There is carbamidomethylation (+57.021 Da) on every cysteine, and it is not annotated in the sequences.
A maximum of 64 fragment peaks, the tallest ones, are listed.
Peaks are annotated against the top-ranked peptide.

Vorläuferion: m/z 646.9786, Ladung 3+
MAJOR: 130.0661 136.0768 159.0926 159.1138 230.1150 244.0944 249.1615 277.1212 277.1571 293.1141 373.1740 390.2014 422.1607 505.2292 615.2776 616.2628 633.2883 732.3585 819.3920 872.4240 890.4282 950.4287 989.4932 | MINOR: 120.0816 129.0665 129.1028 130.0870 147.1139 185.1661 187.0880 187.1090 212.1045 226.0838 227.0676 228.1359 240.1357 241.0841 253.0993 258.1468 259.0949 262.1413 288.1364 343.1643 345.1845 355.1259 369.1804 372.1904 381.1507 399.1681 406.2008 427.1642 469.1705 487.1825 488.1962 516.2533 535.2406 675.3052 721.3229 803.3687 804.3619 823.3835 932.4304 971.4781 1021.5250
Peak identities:
m/z 147.11: y1
m/z 262.14: y2
m/z 390.20: y3
m/z 505.23: y4
m/z 633.29: y5
m/z 732.36: y6
m/z 819.39: y7
m/z 890.43: y8
m/z 989.49: y9
m/z 277.16: b2
m/z 406.20: b3
m/z 535.24: b4
m/z 721.32: b5
m/z 950.43: b7
m/z 129.10: y1-H2O
m/z 130.09: y1-NH3
m/z 372.19: y3-H2O
m/z 373.17: y3-NH3
m/z 187.09: y3-NH3²⁺
m/z 615.28: y5-H2O
m/z 616.26: y5-NH3
m/z 872.42: y8-H2O
m/z 971.48: y9-H2O
m/z 823.38: y14-NH3²⁺
m/z 804.36: b6-H2O
m/z 932.43: b7-H2O
m/z 249.16: a2
m/z 159.11: internal-SV-CO
m/z 187.11: internal-SV
m/z 212.10: internal-TQ-H2O
m/z 228.14: internal-QV
m/z 230.12: internal-TQ
m/z 240.14: internal-VAS-H2O
m/z 241.08: internal-EE-H2O
m/z 244.09: internal-QD
m/z 258.15: internal-VAS
m/z 259.09: internal-EE
m/z 288.14: internal-WT
m/z 293.11: internal-YE
m/z 343.16: internal-VQD
m/z 422.16: internal-YEE
m/z 487.18: internal-QDQD
m/z 136.08: Y immonium
m/z 159.09: W immonium
Best match: LYEEWTQVASVQDQDK
P(correct): 99%
Modified residues: none
Formula: C85H127N21O31
Calculated monoisotopic mass: 1937.9007 Da
Explained intensity: 82%
Source protein: Rho GTPase-activating protein 17 (ARHGAP17, Q68EM7)
Taxon: Homo sapiens
Observed mass: 1937.914 Da
Residues whose order the peaks leave open: L1-Y2, T6-Q7

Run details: Source species: Homo sapiens. The method of fragmentation was HCD.